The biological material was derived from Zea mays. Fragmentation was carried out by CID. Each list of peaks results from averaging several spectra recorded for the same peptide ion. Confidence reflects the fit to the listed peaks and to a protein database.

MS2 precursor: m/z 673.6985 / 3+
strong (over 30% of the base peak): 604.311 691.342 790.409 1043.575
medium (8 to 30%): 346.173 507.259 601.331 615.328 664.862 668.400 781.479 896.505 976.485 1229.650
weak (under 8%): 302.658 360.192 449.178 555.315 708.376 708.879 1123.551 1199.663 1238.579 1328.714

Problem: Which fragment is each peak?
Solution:
ion	m/z
y3	360.192
y4	507.259
y5	604.311
y5^2	302.658
y6	691.342
y6^2	346.173
y7	790.409
y8	976.485
y9	1123.551
y10	1238.579
b5	555.315
b6	668.400
b7	781.479
b8	896.505
b9	1043.575
b10	1229.650
b10^2	615.328
b11	1328.714
b11^2	664.862
b12^2	708.376
internal DFW	449.178
b12^2 M+1	708.879

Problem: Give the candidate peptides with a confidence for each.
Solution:
1. KQGLQLLDFWVSPFGQR, 0.99

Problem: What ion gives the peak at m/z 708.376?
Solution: The peak at m/z 708.376 is the ion b12^2, which here means the first 12 residues (KQGLQLLDFWVS), charge 2+.